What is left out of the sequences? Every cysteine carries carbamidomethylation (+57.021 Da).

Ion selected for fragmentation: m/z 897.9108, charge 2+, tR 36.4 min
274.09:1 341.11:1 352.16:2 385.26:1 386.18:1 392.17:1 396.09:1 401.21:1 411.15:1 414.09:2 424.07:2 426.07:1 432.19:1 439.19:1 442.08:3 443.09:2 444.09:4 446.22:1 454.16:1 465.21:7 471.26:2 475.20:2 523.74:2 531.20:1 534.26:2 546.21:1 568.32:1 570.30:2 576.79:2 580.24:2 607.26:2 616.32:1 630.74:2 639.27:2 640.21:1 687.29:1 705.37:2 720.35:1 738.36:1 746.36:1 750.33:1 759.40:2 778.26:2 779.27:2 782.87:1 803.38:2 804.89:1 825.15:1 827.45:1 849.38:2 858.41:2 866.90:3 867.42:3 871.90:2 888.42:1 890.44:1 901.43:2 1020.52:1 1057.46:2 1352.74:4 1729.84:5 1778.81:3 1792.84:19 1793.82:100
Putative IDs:
1. HDVSWLYNSLDGM[Oxidation]GGK (0.90)
Modified residues: oxidation on M13 | Error: +1.5 ppm | Intensity explained: 10% | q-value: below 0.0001 | Taxon: Caulobacter vibrioides | Observed mass: 1793.807 Da
Ions assigned: y5 at 465.21; y6 +D at 580.24; y10 at 1057.46; b3 +HDV at 352.16; b4 +S at 439.19; b6 +WL at 738.36; b7 +Y at 901.43; y5-CH4SO at 401.21; b5-H2O at 607.26; b6-H2O at 720.35

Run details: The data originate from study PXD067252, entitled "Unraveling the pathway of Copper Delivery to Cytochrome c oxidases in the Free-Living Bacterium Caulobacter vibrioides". Origin (species): Caulobacter vibrioides NA1000. Experimental condition: strain: NA1000; material: whole cells. Protease used: trypsin. Acquisition instrument: timsTOF Pro.